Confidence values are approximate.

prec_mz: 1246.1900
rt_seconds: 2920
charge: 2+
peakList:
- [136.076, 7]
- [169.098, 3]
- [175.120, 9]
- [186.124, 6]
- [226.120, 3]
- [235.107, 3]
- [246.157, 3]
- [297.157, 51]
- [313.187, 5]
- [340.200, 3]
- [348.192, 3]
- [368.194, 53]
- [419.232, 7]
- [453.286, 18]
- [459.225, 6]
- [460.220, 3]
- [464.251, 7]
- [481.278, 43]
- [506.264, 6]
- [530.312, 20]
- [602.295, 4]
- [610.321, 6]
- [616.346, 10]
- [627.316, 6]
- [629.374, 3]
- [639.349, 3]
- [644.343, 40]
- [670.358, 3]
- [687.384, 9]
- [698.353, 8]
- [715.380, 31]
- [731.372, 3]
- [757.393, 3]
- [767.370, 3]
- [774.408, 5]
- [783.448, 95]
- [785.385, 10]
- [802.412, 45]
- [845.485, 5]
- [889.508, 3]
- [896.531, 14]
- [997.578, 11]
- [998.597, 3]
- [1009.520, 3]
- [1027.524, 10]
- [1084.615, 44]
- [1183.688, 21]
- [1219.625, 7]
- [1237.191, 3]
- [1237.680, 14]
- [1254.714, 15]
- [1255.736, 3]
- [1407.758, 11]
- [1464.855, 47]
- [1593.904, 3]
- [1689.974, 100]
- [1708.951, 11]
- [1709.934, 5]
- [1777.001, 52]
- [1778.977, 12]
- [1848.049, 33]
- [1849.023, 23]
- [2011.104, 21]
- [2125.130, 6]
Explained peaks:
  136.076 Y immonium
  169.098 b2
  175.120 y1
  226.120 PQ internal
  235.107 YA internal
  246.157 y2
  297.157 b3
  313.187 QAL internal
  340.200 a4
  348.192 ALY internal
  368.194 b4
  419.232 ALYA internal
  453.286 a5
  464.251 b5-NH3
  481.278 b5
  530.312 y5
  616.346 a6
  627.316 b6-NH3
  629.374 y6
  644.343 b6
  687.384 a7
  698.353 b7-NH3
  715.380 b7
  783.448 y8
  785.385 b8-NH3
  802.412 b8
  845.485 y17++
  896.531 y9
  997.578 y10
  1009.520 b10-H2O
  1027.524 b10
  1084.615 y11
  1183.688 y12
  1237.191 prec-H2O++
  1254.714 y13
  1407.758 b14
  1464.855 y15
  1689.974 y17
  1777.001 y18
  1848.049 y19
  2011.104 y20
Peptide matches: {"PAQALYASPQPLAVSTLPGVGQVAR": "very strong"}
Modifications: none | Molecular formula: C112H183N31O33 | Bonds covered: 18 of 24 | Organism: Homo sapiens | Order not shown by the fragments: P1-A2, P9-Q10, P11-L12, P18-G19, G21-V23

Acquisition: The sample originates from Homo sapiens. Which fragmentation method? HCD.